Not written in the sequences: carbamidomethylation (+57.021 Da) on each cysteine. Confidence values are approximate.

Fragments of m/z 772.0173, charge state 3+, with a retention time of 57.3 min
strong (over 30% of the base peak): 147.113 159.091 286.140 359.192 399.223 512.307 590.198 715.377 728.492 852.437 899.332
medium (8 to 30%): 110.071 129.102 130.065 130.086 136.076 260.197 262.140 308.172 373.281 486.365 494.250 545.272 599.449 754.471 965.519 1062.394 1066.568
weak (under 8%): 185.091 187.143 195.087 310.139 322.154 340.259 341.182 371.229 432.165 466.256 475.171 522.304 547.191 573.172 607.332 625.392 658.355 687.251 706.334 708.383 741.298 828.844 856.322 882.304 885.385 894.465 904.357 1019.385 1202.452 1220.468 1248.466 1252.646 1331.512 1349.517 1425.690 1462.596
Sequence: (+43.01)-DCRDPPDYWTIHGLWPDK [99%]
Mods: carbamylation on the N-terminus | Molecular formula: C104H144N28O31S | Mass error: +1.2 ppm | Bond coverage: 14 of 17 | From protein: Ribonuclease T2 (RNASET2, O00584) | Protein positions: 54-71 | Species: Homo sapiens | Order not fixed by the main ion series: D1-R3, P6-D7
What each peak is: immonium H at 110.071, y1-H2O at 129.102, y1-NH3 at 130.086, immonium Y at 136.076, y1 at 147.113, immonium W at 159.091, int. HG at 195.087, y2 at 262.140, int. IHG at 308.172, int. DPP at 310.139, y3-H2O at 341.182, y3 at 359.192, int. CRD at 432.165, b3 at 475.171, int. HGLW at 494.250, y4 at 545.272, b4-NH3 at 573.172, b4 at 590.198, y5 at 658.355, b5 at 687.251, y6 at 715.377, b13++ at 828.844, y7 at 852.437, b7-NH3 at 882.304, b14++ at 885.385, b7 at 899.332, y8 at 965.519, b8 at 1062.394, y9 at 1066.568, b9 at 1248.466, y10 at 1252.646, b10-H2O at 1331.512, b10 at 1349.517, b11 at 1462.596

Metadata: Sample origin: Homo sapiens. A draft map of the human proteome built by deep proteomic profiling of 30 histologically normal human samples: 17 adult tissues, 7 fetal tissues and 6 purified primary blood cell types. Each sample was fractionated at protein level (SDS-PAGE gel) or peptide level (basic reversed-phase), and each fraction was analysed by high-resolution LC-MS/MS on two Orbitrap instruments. The data were collected using HCD fragmentation.